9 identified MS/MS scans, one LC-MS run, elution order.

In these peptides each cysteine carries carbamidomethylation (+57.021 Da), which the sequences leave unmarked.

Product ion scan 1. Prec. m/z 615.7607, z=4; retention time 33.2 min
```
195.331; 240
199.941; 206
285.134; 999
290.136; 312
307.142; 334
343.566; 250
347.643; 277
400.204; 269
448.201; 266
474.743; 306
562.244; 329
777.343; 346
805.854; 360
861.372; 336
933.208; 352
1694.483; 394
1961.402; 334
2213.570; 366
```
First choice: FHYGGCQGTNNRFDNEQQCK
Assignment confidence: 0.90
Formula: C101H146N34O35S2 | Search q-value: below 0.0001 | Source protein: Papilin (mig-6, O76840)
Interpreted peaks:
```
195.331; 240 [unknown]
199.941; 206 [unknown]
285.134; 999 [b2]
290.136; 312 [unknown]
307.142; 334 [y2]
343.566; 250 [unknown]
347.643; 277 [unknown]
400.204; 269 [unknown]
448.201; 266 [b3]
474.743; 306 [unknown]
562.244; 329 [b5]
777.343; 346 [y12++]
805.854; 360 [y13++]
861.372; 336 [y14-NH3++]
933.208; 352 [unknown]
1694.483; 394 [unknown]
1961.402; 334 [unknown]
2213.570; 366 [unknown]
```

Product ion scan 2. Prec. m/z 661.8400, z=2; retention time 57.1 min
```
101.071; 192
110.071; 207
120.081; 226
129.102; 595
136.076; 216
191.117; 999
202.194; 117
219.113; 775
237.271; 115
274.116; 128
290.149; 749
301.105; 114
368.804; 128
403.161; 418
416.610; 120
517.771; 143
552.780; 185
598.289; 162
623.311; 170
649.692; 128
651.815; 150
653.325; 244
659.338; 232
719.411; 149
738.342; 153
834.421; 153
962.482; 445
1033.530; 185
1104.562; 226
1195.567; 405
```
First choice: AFAAGADIKEMAK
Assignment confidence: 0.90
Formula: C58H95N15O18S | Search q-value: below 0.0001 | Source protein: Probable enoyl-CoA hydratase, mitochondrial (ech-7, Q9NEZ8)
Interpreted peaks:
```
101.071; 192 [unknown]
110.071; 207 [unknown]
120.081; 226 [immonium F]
129.102; 595 [y1-H2O]
136.076; 216 [unknown]
191.117; 999 [a2]
202.194; 117 [unknown]
219.113; 775 [b2]
237.271; 115 [unknown]
274.116; 128 [unknown]
290.149; 749 [b3]
301.105; 114 [unknown]
368.804; 128 [unknown]
403.161; 418 [unknown]
416.610; 120 [unknown]
517.771; 143 [unknown]
552.780; 185 [y11++]
598.289; 162 [unknown]
623.311; 170 [unknown]
649.692; 128 [unknown]
651.815; 150 [unknown]
653.325; 244 [prec-NH3++]
659.338; 232 [unknown]
719.411; 149 [y6]
738.342; 153 [unknown]
834.421; 153 [unknown]
962.482; 445 [y9]
1033.530; 185 [y10]
1104.562; 226 [y11]
1195.567; 405 [unknown]
```

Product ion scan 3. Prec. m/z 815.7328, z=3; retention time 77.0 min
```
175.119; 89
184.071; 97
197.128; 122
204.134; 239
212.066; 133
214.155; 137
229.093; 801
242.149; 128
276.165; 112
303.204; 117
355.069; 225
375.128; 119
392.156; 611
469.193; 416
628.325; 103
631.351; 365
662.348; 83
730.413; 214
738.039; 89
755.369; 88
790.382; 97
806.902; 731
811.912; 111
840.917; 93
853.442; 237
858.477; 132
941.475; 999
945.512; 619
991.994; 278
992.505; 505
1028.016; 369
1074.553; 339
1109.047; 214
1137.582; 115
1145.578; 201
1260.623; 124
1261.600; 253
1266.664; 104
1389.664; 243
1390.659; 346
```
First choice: NNYATPYLQDKHFGSTAYAVGK
Assignment confidence: 0.90
Formula: C111H161N29O34 | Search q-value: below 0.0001 | Source protein: Cathepsin B-like cysteine proteinase 5 (cpr-5, P43509)
Interpreted peaks:
```
175.119; 89 [unknown]
184.071; 97 [unknown]
197.128; 122 [unknown]
204.134; 239 [y2]
212.066; 133 [b2-NH3]
214.155; 137 [unknown]
229.093; 801 [b2]
242.149; 128 [unknown]
276.165; 112 [unknown]
303.204; 117 [y3]
355.069; 225 [unknown]
375.128; 119 [b3-NH3]
392.156; 611 [b3]
469.193; 416 [unknown]
628.325; 103 [unknown]
631.351; 365 [unknown]
662.348; 83 [unknown]
730.413; 214 [unknown]
738.039; 89 [unknown]
755.369; 88 [unknown]
790.382; 97 [unknown]
806.902; 731 [unknown]
811.912; 111 [unknown]
840.917; 93 [unknown]
853.442; 237 [y9]
858.477; 132 [unknown]
941.475; 999 [y17++]
945.512; 619 [unknown]
991.994; 278 [y18++]
992.505; 505 [unknown]
1028.016; 369 [unknown]
1074.553; 339 [unknown]
1109.047; 214 [y20++]
1137.582; 115 [y11]
1145.578; 201 [unknown]
1260.623; 124 [unknown]
1261.600; 253 [unknown]
1266.664; 104 [unknown]
1389.664; 243 [unknown]
1390.659; 346 [unknown]
```

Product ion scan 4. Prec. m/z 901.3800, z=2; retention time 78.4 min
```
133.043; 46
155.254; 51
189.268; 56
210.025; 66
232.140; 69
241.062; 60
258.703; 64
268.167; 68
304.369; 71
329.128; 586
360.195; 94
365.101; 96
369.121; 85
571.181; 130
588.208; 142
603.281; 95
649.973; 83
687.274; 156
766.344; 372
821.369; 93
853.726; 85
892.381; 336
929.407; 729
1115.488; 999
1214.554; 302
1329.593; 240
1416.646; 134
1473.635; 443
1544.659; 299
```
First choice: CPAGSDVWYYNEQGR
Assignment confidence: 0.99
Formula: C78H108N22O26S | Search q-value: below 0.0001 | Source protein: C6 domain-containing protein (CELE_Y47G6A.33, A5A8P5)
Interpreted peaks:
```
133.043; 46 [a1]
155.254; 51 [unknown]
189.268; 56 [unknown]
210.025; 66 [unknown]
232.140; 69 [y2]
241.062; 60 [unknown]
258.703; 64 [unknown]
268.167; 68 [unknown]
304.369; 71 [unknown]
329.128; 586 [b3]
360.195; 94 [y3]
365.101; 96 [unknown]
369.121; 85 [unknown]
571.181; 130 [unknown]
588.208; 142 [b6]
603.281; 95 [y5]
649.973; 83 [unknown]
687.274; 156 [b7]
766.344; 372 [y6]
821.369; 93 [y14++]
853.726; 85 [unknown]
892.381; 336 [prec-H2O++]
929.407; 729 [y7]
1115.488; 999 [y8]
1214.554; 302 [y9]
1329.593; 240 [y10]
1416.646; 134 [unknown]
1473.635; 443 [y12]
1544.659; 299 [y13]
```

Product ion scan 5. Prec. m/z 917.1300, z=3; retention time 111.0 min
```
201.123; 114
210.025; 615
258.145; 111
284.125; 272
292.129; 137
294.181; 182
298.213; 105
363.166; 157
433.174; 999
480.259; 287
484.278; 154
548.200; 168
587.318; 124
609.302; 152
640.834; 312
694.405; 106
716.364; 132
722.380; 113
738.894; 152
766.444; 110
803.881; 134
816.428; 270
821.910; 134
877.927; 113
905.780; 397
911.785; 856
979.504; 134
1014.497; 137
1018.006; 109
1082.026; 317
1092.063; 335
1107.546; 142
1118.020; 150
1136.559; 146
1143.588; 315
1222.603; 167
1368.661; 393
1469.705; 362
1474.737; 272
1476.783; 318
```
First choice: TNGSKVEVTLNHTFNEQQIEWFK
Assignment confidence: 0.90
Formula: C123H185N33O39 | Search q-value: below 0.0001 | Source protein: Probable aconitate hydratase, mitochondrial (aco-2, P34455)
Interpreted peaks:
```
201.123; 114 [unknown]
210.025; 615 [unknown]
258.145; 111 [unknown]
284.125; 272 [unknown]
292.129; 137 [unknown]
294.181; 182 [y2]
298.213; 105 [unknown]
363.166; 157 [internal-TFN]
433.174; 999 [unknown]
480.259; 287 [y3]
484.278; 154 [unknown]
548.200; 168 [unknown]
587.318; 124 [b6]
609.302; 152 [y4]
640.834; 312 [b12++]
694.405; 106 [unknown]
716.364; 132 [b7]
722.380; 113 [y5]
738.894; 152 [unknown]
766.444; 110 [unknown]
803.881; 134 [y12++]
816.428; 270 [unknown]
821.910; 134 [b15++]
877.927; 113 [b16-NH3++]
905.780; 397 [unknown]
911.785; 856 [unknown]
979.504; 134 [unknown]
1014.497; 137 [b18++]
1018.006; 109 [unknown]
1082.026; 317 [y17++]
1092.063; 335 [unknown]
1107.546; 142 [y8]
1118.020; 150 [unknown]
1136.559; 146 [unknown]
1143.588; 315 [b11]
1222.603; 167 [unknown]
1368.661; 393 [y10]
1469.705; 362 [y11]
1474.737; 272 [unknown]
1476.783; 318 [unknown]
```

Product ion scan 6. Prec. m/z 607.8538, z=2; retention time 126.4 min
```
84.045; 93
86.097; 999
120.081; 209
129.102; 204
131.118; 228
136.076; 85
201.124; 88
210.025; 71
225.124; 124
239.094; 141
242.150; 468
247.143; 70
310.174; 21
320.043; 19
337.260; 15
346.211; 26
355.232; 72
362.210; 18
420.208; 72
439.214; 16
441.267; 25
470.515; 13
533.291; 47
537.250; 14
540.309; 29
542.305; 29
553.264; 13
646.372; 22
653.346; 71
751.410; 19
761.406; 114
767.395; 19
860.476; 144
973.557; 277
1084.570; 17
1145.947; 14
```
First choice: LQIVDILSGEK
Assignment confidence: 0.99
Formula: C54H95N13O18 | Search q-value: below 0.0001 | Source protein: Uncharacterized protein C29G2.6 (C29G2.6, O16887)
Interpreted peaks:
```
84.045; 93 [immonium E-H2O]
86.097; 999 [immonium L/I]
120.081; 209 [unknown]
129.102; 204 [y1-H2O]
131.118; 228 [unknown]
136.076; 85 [unknown]
201.124; 88 [internal-LS]
210.025; 71 [unknown]
225.124; 124 [b2-NH3]
239.094; 141 [unknown]
242.150; 468 [b2]
247.143; 70 [unknown]
310.174; 21 [unknown]
320.043; 19 [unknown]
337.260; 15 [unknown]
346.211; 26 [unknown]
355.232; 72 [b3]
362.210; 18 [unknown]
420.208; 72 [y4]
439.214; 16 [unknown]
441.267; 25 [unknown]
470.515; 13 [unknown]
533.291; 47 [y5]
537.250; 14 [unknown]
540.309; 29 [unknown]
542.305; 29 [y10-H2O++]
553.264; 13 [unknown]
646.372; 22 [y6]
653.346; 71 [unknown]
751.410; 19 [unknown]
761.406; 114 [y7]
767.395; 19 [unknown]
860.476; 144 [y8]
973.557; 277 [y9]
1084.570; 17 [y10-NH3]
1145.947; 14 [unknown]
```

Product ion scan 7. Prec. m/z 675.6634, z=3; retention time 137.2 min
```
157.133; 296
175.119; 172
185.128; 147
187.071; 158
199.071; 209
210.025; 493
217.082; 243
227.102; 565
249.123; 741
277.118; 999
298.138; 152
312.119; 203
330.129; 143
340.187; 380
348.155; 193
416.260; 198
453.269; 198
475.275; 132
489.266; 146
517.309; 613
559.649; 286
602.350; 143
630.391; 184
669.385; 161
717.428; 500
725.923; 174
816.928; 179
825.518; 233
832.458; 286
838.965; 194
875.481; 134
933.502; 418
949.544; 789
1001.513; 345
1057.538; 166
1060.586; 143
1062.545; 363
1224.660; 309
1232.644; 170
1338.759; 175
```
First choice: [Acetyl]-ASETSQFGIETDSITLQR
Assignment confidence: 0.99
Formula: C85H137N23O34 | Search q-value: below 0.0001 | Source protein: Fructose-1,6-bisphosphatase isozyme 2 (fbp-1, G5EBJ7)
Interpreted peaks:
```
157.133; 296 [unknown]
175.119; 172 [y1]
185.128; 147 [unknown]
187.071; 158 [unknown]
199.071; 209 [unknown]
210.025; 493 [unknown]
217.082; 243 [unknown]
227.102; 565 [unknown]
249.123; 741 [unknown]
277.118; 999 [unknown]
298.138; 152 [unknown]
312.119; 203 [b3-H2O]
330.129; 143 [b3]
340.187; 380 [unknown]
348.155; 193 [unknown]
416.260; 198 [y3]
453.269; 198 [unknown]
475.275; 132 [unknown]
489.266; 146 [unknown]
517.309; 613 [y4]
559.649; 286 [unknown]
602.350; 143 [unknown]
630.391; 184 [y5]
669.385; 161 [unknown]
717.428; 500 [y6]
725.923; 174 [unknown]
816.928; 179 [unknown]
825.518; 233 [unknown]
832.458; 286 [y7]
838.965; 194 [unknown]
875.481; 134 [unknown]
933.502; 418 [y8]
949.544; 789 [unknown]
1001.513; 345 [unknown]
1057.538; 166 [unknown]
1060.586; 143 [unknown]
1062.545; 363 [y9]
1224.660; 309 [unknown]
1232.644; 170 [y11]
1338.759; 175 [unknown]
```

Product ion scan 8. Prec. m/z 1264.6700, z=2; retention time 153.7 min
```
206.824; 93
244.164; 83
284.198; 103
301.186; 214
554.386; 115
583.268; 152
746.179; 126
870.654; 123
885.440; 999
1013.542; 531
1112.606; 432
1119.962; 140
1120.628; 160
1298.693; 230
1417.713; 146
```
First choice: LGILTEEQFAQWVKPENMLGPK
Assignment confidence: 0.90
Formula: C116H182N28O33S | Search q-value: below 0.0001 | Source protein: Probable fumarate hydratase, mitochondrial (fum-1, O17214)
Interpreted peaks:
```
206.824; 93 [unknown]
244.164; 83 [y2]
284.198; 103 [b3]
301.186; 214 [y3]
554.386; 115 [unknown]
583.268; 152 [unknown]
746.179; 126 [unknown]
870.654; 123 [unknown]
885.440; 999 [y8]
1013.542; 531 [y9]
1112.606; 432 [y10]
1119.962; 140 [unknown]
1120.628; 160 [unknown]
1298.693; 230 [y11]
1417.713; 146 [unknown]
```

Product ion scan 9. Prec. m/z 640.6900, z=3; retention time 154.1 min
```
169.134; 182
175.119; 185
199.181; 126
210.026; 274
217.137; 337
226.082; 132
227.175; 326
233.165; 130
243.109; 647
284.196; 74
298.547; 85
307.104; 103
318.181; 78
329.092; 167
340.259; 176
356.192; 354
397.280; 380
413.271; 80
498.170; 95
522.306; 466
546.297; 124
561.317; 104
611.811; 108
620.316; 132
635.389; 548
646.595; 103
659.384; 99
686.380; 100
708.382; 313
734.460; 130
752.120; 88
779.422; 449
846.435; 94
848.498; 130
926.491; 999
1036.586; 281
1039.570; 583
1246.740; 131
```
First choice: LMITGSAPLSTNVLTFVR
Assignment confidence: 0.90
Formula: C86H146N22O25S | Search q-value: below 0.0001 | Source protein: Long-chain-fatty-acid--CoA ligase (acs-13, V6CLI5)
Interpreted peaks:
```
169.134; 182 [unknown]
175.119; 185 [y1]
199.181; 126 [unknown]
210.026; 274 [unknown]
217.137; 337 [a2]
226.082; 132 [unknown]
227.175; 326 [unknown]
233.165; 130 [unknown]
243.109; 647 [unknown]
284.196; 74 [unknown]
298.547; 85 [unknown]
307.104; 103 [unknown]
318.181; 78 [unknown]
329.092; 167 [unknown]
340.259; 176 [unknown]
356.192; 354 [unknown]
397.280; 380 [unknown]
413.271; 80 [unknown]
498.170; 95 [unknown]
522.306; 466 [y4]
546.297; 124 [unknown]
561.317; 104 [unknown]
611.811; 108 [unknown]
620.316; 132 [unknown]
635.389; 548 [y5]
646.595; 103 [unknown]
659.384; 99 [y12++]
686.380; 100 [unknown]
708.382; 313 [unknown]
734.460; 130 [y6]
752.120; 88 [unknown]
779.422; 449 [unknown]
846.435; 94 [unknown]
848.498; 130 [y7]
926.491; 999 [unknown]
1036.586; 281 [y9]
1039.570; 583 [unknown]
1246.740; 131 [unknown]
```

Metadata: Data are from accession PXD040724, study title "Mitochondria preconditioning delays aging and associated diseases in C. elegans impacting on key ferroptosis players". Biological source: Caenorhabditis elegans. The study asks whether mild iron depletion, through frataxin silencing or the iron chelator bipyridine, protects C. elegans against hypoxia-, age- and proteotoxicity-induced neuromuscular decline, possibly by counteracting ferroptosis. Proteomics of worm lysates was used to examine the mechanism. Recorded for this sample: material: whole worms; extract: tryptic digest of worm lysate. The proteins were cleaved with trypsin. Spectra were acquired on Q Exactive.